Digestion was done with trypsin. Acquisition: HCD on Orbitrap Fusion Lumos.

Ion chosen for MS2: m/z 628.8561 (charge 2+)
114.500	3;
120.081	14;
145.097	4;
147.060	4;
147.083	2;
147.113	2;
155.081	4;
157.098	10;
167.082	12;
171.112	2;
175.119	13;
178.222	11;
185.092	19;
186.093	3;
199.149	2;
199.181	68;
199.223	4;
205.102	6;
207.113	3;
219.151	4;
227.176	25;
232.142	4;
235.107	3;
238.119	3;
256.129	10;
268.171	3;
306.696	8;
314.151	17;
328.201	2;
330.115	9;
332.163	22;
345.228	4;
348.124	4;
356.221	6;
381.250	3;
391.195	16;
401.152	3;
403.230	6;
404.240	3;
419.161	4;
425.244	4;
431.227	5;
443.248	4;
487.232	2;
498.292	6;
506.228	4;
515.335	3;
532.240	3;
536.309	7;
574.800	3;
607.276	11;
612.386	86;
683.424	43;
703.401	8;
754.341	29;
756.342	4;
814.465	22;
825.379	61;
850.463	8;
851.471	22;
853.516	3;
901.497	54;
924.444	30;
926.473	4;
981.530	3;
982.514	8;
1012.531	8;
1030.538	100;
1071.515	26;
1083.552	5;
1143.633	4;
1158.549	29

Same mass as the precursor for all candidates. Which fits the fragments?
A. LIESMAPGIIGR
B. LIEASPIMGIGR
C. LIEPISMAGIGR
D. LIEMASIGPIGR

The answer is A, LIESMAPGIIGR.

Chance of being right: 0.99
Peak assignments:
ion	m/z
int(PG)	155.081
int(GI)	171.112
y1	175.119
a2	199.181
b2	227.176
y2	232.142
y6++	306.696
y3-NH3	328.201
int(ESM-H2O)	330.115
y3	345.228
int(ESM)	348.124
b3	356.221
int(PGII)	381.250
int(ESMA)	419.161
b4-H2O	425.244
b4	443.248
y5	515.335
y6	612.386
y7	683.424
y8	814.465
y9	901.497
y10-H2O	1012.531
y10	1030.538
y11	1143.633